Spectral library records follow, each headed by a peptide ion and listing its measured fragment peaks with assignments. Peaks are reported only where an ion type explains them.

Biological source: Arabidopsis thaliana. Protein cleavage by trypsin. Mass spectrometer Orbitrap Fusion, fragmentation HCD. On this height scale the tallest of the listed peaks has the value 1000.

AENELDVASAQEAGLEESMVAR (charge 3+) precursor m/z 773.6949
173.092:153 (a2)
175.119:164 (y1)
201.087:120 (b2)
246.155:183 (y2)
258.108:190 (internal EAG)
297.121:111 (b3-H2O)
345.225:179 (y3)
357.176:105 (internal NEL)
416.177:136 (a4)
444.172:141 (b4)
476.264:156 (y4)
563.298:376 (y5)
672.282:194 (b6)
692.338:498 (y6)
821.383:796 (y7)
842.389:128 (b8)
934.463:215 (y8)
973.478:150 (y9-H2O)
991.488:1000 (y9)
1062.521:407 (y10)
1174.542:248 (y11-NH3)
1191.572:227 (y11)
Conf.: 99%

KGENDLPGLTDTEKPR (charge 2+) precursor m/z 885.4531
175.117:13 (y1)
186.123:11 (b2)
230.075:21 (internal ND)
272.170:70 (y2)
315.164:29 (b3)
400.265:72 (y3)
412.181:35 (b4-NH3)
416.141:39 (internal GEND)
429.208:35 (b4)
526.224:44 (b5-H2O)
527.209:61 (b5-NH3)
544.233:150 (b5)
557.297:22 (y10++)
612.300:34 (b12-H2O++)
613.840:15 (y11++)
629.321:66 (a6)
630.354:179 (y5)
639.308:20 (b6-H2O)
640.289:54 (b6-NH3)
657.318:173 (b6)
745.379:25 (y6)
846.430:59 (y7)
876.450:68 (precursor-H2O++)
959.507:30 (y8)
1016.534:110 (y9)
1095.574:26 (y10-H2O)
1113.587:1000 (y10)
1140.548:43 (b11)
1226.674:152 (y11)
1341.690:38 (y12)
1455.741:36 (y13)
1498.734:17 (b14)
1641.795:39 (y15)
Conf.: 99%

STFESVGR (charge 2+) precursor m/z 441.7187
120.081:1000 (imm. F)
158.091:51 (y1-NH3)
161.092:112 (a2)
171.077:37 (b2-H2O)
175.120:79 (y1)
187.108:74 (internal SV)
189.086:50 (b2)
221.129:67 (internal TF-CO)
232.139:47 (y2)
249.124:87 (internal TF)
318.150:38 (b3-H2O)
418.241:242 (y4)
529.277:64 (y5-H2O)
547.284:208 (y5)
677.334:50 (y6-NH3)
694.349:257 (y6)
Conf.: 98%

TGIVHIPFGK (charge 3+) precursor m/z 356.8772
84.081:323 (imm. K-NH3)
86.096:1000 (imm. L/I)
110.071:819 (imm. H)
120.081:98 (imm. F)
129.102:345 (y1-H2O)
130.086:177 (y1-NH3)
131.081:112 (a2)
143.118:376 (internal GI-CO)
147.112:159 (y1)
159.076:94 (b2)
171.113:99 (internal GI)
183.149:27 (internal IP-CO)
186.124:137 (y2-H2O)
187.108:52 (y2-NH3)
204.134:575 (y2)
209.139:89 (internal VH-CO)
211.144:39 (internal IP)
217.133:303 (internal PF-CO)
223.155:255 (internal HI-CO)
224.631:51 (y4++)
237.134:291 (internal VH)
245.128:132 (internal PF)
251.150:164 (internal HI)
254.150:29 (b3-H2O)
272.160:123 (b3)
302.150:106 (internal PFG)
349.702:168 (y6++)
350.216:236 (internal IVH)
351.202:310 (y3)
399.239:26 (y7++)
407.240:176 (internal GIVH)
430.245:85 (y4-H2O)
448.254:884 (y4)
480.293:65 (a5)
508.286:77 (b5)
561.337:208 (y5)
698.396:49 (y6)
Conf.: 99%